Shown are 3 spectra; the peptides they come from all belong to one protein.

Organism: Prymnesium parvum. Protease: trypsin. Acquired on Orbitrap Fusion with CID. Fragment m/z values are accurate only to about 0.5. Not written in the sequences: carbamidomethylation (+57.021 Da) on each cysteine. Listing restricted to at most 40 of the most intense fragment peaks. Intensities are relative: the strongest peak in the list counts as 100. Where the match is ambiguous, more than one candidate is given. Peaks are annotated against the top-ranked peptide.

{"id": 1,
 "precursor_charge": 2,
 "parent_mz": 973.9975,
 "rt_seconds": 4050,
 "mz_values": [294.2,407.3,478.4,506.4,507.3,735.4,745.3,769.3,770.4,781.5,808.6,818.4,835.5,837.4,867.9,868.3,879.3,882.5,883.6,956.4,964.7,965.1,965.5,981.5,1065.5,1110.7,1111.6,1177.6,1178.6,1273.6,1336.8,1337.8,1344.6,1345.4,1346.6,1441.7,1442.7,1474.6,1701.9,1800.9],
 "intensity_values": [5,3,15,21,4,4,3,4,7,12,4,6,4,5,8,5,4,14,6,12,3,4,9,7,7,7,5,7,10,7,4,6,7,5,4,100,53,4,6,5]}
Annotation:
mz,ion
781.5,y(7)
882.5,y(8) +T
981.5,y(9) +V
1110.7,y(10) +E
1273.6,y(11) +Y
1344.6,y(12) +A
1441.7,y(13) +P
818.4,y(15)(2+) +GH
867.9,y(16)(2+) +V
506.4,b(5)
837.4,b(8) +PAY
1065.5,b(10) +EV
294.2,b(3)-H2O
478.4,a(5)
965.1,p-H2O(2+)
507.3,b(5) 13C
883.6,y(8) 13C
1111.6,y(10) 13C
1345.4,y(12) 13C
1442.7,y(13) 13C
Call: VLVGHPAYEVTGGEVTYR, 99%

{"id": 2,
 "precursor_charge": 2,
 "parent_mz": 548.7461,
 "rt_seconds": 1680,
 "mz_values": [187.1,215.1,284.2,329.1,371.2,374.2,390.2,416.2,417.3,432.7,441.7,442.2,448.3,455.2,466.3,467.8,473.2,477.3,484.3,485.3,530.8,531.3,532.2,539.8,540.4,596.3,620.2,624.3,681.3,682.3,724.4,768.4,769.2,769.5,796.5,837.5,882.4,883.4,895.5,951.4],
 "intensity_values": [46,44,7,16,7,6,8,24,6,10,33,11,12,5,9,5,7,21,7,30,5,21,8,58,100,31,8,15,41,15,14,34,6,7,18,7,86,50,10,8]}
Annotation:
mz,ion
390.2,y(4)
477.3,y(5) +S
624.3,y(6) +F
681.3,y(7) +G
768.4,y(8) +S
882.4,y(9) +N
441.7,y(9)(2+)
215.1,b(2) +DV
329.1,b(3) +N
416.2,b(4) +S
473.2,b(5) +G
620.2,b(6) +F
432.7,y(9)-H2O(2+)
455.2,b(5)-H2O
187.1,a(2)
539.8,p-H2O(2+)
417.3,b(4) 13C
682.3,y(7) 13C
883.4,y(9) 13C
Call: DVNSGFSGGEK, 99%

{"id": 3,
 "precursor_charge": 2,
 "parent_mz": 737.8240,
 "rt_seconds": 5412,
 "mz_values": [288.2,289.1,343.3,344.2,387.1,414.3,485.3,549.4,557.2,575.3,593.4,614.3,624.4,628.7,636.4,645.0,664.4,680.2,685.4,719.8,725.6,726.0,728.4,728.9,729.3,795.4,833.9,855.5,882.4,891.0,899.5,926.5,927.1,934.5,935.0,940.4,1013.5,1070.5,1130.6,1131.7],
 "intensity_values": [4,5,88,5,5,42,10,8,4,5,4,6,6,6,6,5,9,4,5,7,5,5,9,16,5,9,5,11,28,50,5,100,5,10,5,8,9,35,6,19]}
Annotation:
mz,ion
289.1,y(2) +NR
549.4,y(4) +FI
664.4,y(5) +D
795.4,y(6) +M
882.4,y(7) +S
1013.5,y(8) +M
1070.5,y(9) +G
628.7,y(11)(2+) +SV
593.4,b(6)
680.2,b(7) +S
926.5,b(9) +MD
288.2,b(3)-H2O
387.1,b(4)-H2O
575.3,b(6)-H2O
728.9,p-H2O(2+)
Call: MSSVGMSMDFINR, 99%

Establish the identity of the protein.
ABC transporter domain-containing protein (AB1Y20_015741, A0AB34K1U0).

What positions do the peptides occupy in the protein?
VLVGHPAYEVTGGEVTYR (89-106), MSSVGMSMDFINR (172-184), DVNSGFSGGEK (185-195).

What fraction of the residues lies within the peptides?
The coverage comes to 42 of 291 residues, or 14%.